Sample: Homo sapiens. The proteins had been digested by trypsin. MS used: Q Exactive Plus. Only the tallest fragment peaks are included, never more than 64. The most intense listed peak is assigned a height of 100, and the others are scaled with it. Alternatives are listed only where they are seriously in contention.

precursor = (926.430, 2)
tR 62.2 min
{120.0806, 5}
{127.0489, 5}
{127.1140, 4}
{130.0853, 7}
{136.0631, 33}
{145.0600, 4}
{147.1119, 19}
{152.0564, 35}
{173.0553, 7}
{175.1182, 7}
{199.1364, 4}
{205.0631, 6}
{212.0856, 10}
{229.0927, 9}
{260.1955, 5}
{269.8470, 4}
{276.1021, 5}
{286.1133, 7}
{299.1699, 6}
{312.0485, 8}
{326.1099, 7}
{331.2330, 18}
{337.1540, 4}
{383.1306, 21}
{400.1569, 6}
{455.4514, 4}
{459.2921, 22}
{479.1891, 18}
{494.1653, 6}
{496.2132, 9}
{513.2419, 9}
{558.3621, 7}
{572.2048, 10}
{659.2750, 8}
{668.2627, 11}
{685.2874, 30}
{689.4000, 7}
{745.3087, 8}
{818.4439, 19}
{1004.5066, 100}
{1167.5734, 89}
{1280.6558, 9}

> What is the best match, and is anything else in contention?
{"[Carbamyl]-EGGGNNLYGEEMVQALK": "85%"}

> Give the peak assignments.
y1 = 147.11; y2 = 260.20; y3 = 331.23; y4 = 459.29; y5 = 558.36; y6 = 689.40; y7 = 818.44; y9 = 1004.51; y10 = 1167.57; y11 = 1280.66; b1 = 173.06; b6 = 572.20; b7 = 685.29; y1-NH3 = 130.09; b4-H2O = 326.11; b7-NH3 = 668.26; a1 = 145.06; NN internal = 229.09; GNN internal = 286.11; VQA internal = 299.17

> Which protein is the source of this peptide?
Glutathione synthetase (GSS, P48637), residues 368 to 384.